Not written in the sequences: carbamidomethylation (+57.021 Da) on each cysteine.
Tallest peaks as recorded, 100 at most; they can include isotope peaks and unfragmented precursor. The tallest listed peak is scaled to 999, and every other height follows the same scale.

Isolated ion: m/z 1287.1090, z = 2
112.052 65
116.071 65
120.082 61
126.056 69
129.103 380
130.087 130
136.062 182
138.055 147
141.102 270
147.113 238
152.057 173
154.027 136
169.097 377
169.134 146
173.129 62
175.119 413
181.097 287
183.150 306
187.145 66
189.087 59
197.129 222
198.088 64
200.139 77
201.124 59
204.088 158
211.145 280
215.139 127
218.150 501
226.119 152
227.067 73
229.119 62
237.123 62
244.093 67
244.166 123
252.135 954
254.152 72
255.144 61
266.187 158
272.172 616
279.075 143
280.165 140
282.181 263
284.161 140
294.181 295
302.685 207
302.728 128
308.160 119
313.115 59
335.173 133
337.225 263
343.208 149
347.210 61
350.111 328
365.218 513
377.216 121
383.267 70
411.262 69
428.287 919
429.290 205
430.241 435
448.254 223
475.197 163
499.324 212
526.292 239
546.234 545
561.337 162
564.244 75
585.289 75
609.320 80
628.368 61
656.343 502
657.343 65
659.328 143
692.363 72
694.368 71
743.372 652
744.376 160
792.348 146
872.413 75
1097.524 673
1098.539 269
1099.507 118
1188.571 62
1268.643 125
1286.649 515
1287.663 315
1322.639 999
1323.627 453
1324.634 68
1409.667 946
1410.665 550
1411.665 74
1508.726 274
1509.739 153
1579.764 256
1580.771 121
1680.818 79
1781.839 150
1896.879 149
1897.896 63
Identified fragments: 1322.639 -> y12+; 252.135 -> b3-H3PO4+; 1409.667 -> y13+; 1097.524 -> y10+; 743.372 -> y7+; 272.172 -> y2+; 1410.665 -> y13+ M+1; 546.234 -> b5-H2O+; 365.218 -> b4-H3PO4+; 656.343 -> y6+; 1323.627 -> y12+ M+1; 430.241 -> y4+; 175.119 -> y1+; 169.097 -> b2+; 350.111 -> b3+; 1508.726 -> y14+; 141.102 -> a2+; 1098.539 -> y10+ M+1; 1579.764 -> y15+; 197.129 -> int(IT-H2O); 744.376 -> y7+ M+1; 1509.739 -> y14+ M+1; 226.119 -> int(PQ); 1896.879 -> y18+; 343.208 -> y3+; 792.348 -> b7+; 279.075 -> int(PT(+79.97)); 284.161 -> int(VSP); 215.139 -> int(IT); 1580.771 -> y15+ M+1; 1680.818 -> y16+; 564.244 -> b5+; 872.413 -> y8+; 1411.665 -> y13+ M+2; 1324.634 -> y12+ M+2; 187.145 -> int(IT-CO); 657.343 -> y6+ M+1; 1897.896 -> y18+ M+1; 229.119 -> int(ID); 255.144 -> y2-NH3+; 201.124 -> int(ID-CO)
Candidates:
  APT(+79.97)ITIDTTAVSPQPQESPESAPR, 98%
Mods: phosphorylation on T3
Elemental formula: C106H174N29O43P
Explained intensity: 55%
Bonds covered: 18 of 23
Order taken from the database: A1-P2, I4-T5, P13-Q14, P15-Q16, P19-E20

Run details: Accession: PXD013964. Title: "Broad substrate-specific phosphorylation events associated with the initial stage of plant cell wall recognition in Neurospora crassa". Sample origin: Neurospora crassa. Experimental condition: strain: FGSC 2489; genotype: wild type; medium: Vogel's salts, pre-grown on 2% sucrose; treatment: glucomannodextrins; dose: 2 mM; time: 2 minute; extract: IMAC phosphopeptide enrichment. Note that the instrument was Q Exactive.